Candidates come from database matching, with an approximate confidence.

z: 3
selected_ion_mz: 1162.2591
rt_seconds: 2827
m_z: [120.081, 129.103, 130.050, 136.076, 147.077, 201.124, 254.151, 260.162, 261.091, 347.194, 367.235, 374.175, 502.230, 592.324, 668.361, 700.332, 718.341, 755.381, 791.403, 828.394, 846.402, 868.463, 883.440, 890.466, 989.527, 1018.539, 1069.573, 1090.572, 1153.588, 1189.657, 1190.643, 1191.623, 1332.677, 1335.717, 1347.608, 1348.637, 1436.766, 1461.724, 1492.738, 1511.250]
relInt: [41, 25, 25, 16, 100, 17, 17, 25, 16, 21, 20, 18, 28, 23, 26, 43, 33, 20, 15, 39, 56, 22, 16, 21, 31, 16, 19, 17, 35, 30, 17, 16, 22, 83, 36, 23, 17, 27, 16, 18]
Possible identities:
1) MEISGTVQPEFGAPGVISFTTPSTFTEKVVSLQ	fairly confident, 90%
Chemical formula: C157H246N36O51S | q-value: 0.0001 | Source protein: Flagellin (flaB2, Q6LWP2) | Protein positions: 184-216 | Species: Methanococcus maripaludis | Neutral mass: 3483.755 Da
Assignments:
imm. F: 120.08
y1-NH3: 130.05
y1: 147.08
internal IS: 201.12
internal PGV: 254.15
y2: 260.16
b2: 261.09
y3: 347.19
internal PGVI: 367.24
b3: 374.18
internal QPEF: 502.23
y12 2+: 668.36
b7-H2O: 700.33
b7: 718.34
b8-H2O: 828.39
b8: 846.40
y20 2+: 1069.57
y12: 1335.72
y13: 1436.77
b28-H2O 2+: 1461.72
b29-H2O 2+: 1511.25

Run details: The study covers Nitratidesulfovibrio vulgaris str. Hildenborough and Methanococcus maripaludis S2. Digest: trypsin. Data were collected with HCD fragmentation on Orbitrap Exploris 480.